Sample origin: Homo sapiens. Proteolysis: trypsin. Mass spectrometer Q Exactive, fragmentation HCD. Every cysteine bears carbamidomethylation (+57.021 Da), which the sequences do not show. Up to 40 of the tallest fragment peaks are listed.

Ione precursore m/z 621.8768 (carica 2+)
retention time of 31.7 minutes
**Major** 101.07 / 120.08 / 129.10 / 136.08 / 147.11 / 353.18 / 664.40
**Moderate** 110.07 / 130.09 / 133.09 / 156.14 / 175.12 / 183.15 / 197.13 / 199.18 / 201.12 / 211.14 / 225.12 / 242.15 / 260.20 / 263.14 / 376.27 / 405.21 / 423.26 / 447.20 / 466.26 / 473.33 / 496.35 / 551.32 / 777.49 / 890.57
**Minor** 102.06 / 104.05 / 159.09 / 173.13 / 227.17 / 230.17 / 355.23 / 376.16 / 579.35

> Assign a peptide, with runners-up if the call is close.
(-17.03)-QIQLLLQYLK, probability 99%

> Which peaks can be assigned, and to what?
imm Q = 101.07, y1-18 = 129.10, y1-17 = 130.09, imm Y = 136.08, y1 = 147.11, a2 = 197.13, internal LL-28 = 199.18, b2 = 225.12, internal LL = 227.17, internal IQ = 242.15, y2 = 260.20, b3 = 353.18, internal IQL = 355.23, internal LQY = 405.21, y3 = 423.26, b4 = 466.26, y4 = 551.32, b5 = 579.35, y5 = 664.40, y6 = 777.49, y7 = 890.57